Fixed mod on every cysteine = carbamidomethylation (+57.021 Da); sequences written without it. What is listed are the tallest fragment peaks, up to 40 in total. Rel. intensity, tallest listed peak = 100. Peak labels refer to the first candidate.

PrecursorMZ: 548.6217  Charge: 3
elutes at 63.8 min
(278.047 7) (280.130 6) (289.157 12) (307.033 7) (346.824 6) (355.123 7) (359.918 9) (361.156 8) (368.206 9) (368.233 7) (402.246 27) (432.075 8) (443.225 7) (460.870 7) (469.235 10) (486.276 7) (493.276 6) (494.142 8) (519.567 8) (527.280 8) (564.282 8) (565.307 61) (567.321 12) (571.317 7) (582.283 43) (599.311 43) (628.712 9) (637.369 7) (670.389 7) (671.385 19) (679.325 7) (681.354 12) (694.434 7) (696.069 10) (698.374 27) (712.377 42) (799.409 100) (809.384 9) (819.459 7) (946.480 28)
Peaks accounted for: 289.157: y2 +NR; 402.246: y3 +L; 565.307: y4 +Y; 712.377: y5 +F; 799.409: y6 +S; 946.480: y7 +F; 599.311: b5; 698.374: b6 +V; 582.283: b5-NH3; 681.354: b6-NH3; 571.317: a5; 670.389: a6
Candidate sequences:
1. KVEQNVFSFYLNR	99%
Modified residues: none
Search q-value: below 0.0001
Residues the ladder does not order: K1-N5, N12-R13

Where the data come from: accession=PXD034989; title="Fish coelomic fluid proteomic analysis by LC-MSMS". Enzyme: trypsin. Which instrument? timsTOF Pro.